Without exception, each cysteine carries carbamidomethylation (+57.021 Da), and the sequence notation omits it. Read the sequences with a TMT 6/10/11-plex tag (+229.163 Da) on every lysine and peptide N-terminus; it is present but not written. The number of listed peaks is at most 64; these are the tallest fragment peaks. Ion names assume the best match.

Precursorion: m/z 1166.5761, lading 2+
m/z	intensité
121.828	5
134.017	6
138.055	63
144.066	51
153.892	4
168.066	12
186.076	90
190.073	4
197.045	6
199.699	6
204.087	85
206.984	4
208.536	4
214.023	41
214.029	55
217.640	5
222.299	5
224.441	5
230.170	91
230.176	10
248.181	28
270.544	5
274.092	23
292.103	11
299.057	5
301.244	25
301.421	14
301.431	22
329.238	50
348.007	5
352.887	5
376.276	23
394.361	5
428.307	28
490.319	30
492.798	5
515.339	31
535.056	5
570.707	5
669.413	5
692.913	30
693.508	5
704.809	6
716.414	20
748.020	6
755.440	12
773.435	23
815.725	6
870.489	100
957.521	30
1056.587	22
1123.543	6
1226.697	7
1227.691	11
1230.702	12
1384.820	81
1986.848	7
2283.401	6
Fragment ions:
m/z 376.28: y1
m/z 490.32: y2
m/z 716.41: y4
m/z 773.44: y5
m/z 870.49: y6
m/z 957.52: y7
m/z 1056.59: y8
m/z 329.24: b1
m/z 428.31: b2
m/z 515.34: b3
m/z 669.41: b5
m/z 301.24: a1
m/z 138.06: HexNAc fragment
m/z 144.07: HexNAc fragment
m/z 168.07: HexNAc-2H2O
m/z 186.08: HexNAc-H2O
m/z 204.09: HexNAc
m/z 274.09: NeuAc-H2O
m/z 292.10: NeuAc
m/z 692.91: Y0²⁺
m/z 1384.82: Y0
m/z 230.17: cleaved tag
Best candidate: VVS(+947.32)PGPENK
Est. probability: 0.90
Chemical formula: C92[13C]8H164N16[15N]2O44 | Protein's organism: Mus musculus

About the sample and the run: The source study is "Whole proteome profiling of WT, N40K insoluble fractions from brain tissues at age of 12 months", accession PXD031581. Sample: Mus musculus. Experimental condition: run type: fraction series; material: hippocampus; time: 12 months of age; extract: RIPA-insoluble fraction (8 M urea, 2% SDS); tmt mix: wild type and N40K transgenic; fraction: 25. Protease for the digest: trypsin. Spectra from Q Exactive HF, fragmentation method HCD.